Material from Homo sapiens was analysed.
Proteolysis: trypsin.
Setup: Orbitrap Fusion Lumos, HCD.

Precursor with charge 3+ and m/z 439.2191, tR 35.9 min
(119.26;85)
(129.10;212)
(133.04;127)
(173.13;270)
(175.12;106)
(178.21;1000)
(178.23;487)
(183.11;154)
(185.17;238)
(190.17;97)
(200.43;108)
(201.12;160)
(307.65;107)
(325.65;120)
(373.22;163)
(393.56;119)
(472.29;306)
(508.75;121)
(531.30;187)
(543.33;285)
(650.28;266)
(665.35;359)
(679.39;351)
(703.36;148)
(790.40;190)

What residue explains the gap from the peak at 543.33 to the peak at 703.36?
Gap of 160.03 observed, consistent with residue mass 160.03 for cysteine (C) with carbamidomethylation.

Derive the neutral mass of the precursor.
1314.635 Da, calculated as (m/z − 1.00728) × 3.

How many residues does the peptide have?
Residues: 11.

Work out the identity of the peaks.
472.29 y4, 543.33 y5, 790.40 y7, 373.22 y3, 703.36 y6, 133.04 immonium C(cam), 508.75 y9++, 175.12 y1

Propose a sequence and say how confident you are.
{"GK[GG]PESC[Carbamidomethyl]AVTPR": "99%"}

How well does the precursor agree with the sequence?
The error is +0.3 ppm, given a calculated m/z of 439.2190.

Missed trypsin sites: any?
None.

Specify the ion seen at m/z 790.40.
At m/z 790.40: y7, corresponding to the last 7 residues (SCAVTPR), charge 1+.